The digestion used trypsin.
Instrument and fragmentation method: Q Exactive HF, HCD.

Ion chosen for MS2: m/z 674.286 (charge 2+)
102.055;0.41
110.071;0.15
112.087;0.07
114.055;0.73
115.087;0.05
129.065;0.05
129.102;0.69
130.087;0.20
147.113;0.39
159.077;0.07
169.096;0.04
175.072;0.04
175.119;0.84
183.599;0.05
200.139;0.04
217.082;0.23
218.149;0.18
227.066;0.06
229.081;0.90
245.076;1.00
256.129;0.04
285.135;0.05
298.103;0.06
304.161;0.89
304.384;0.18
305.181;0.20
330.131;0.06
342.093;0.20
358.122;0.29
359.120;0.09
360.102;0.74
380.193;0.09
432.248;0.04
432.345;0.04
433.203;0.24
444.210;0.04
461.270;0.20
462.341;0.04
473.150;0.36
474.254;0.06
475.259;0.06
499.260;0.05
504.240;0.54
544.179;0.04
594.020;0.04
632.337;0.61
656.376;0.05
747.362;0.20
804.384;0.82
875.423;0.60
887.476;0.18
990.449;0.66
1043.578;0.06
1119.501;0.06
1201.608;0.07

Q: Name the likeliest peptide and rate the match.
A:
  [+42.0106]-ADEDAGDKAEER (99%)

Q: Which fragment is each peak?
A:
mz,ion
245.076,internal-DE
229.081,b2
304.161,y2
175.119,y1
804.384,y7
360.102,internal-DED
114.055,b1
990.449,y9
632.337,y5
875.423,y8
504.240,y4
102.055,imm E
473.150,b4
358.122,b3
433.203,y3
217.082,internal-DE-CO
747.362,y6
342.093,internal-DED-H2O
359.120,internal-DAGD
112.087,imm R-NH3
330.131,a3
227.066,internal-DE-H2O
129.065,internal-AG
200.139,internal-KA
444.210,internal-DKAE

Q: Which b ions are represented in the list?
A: b1, b2, b3 and b4.

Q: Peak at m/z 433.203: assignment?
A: The peak at m/z 433.203 is assigned to y3, which represents the last 3 residues (EER), charge 1+.

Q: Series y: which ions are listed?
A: y1, y2, y3, y4, y5, y6, y7, y8 and y9.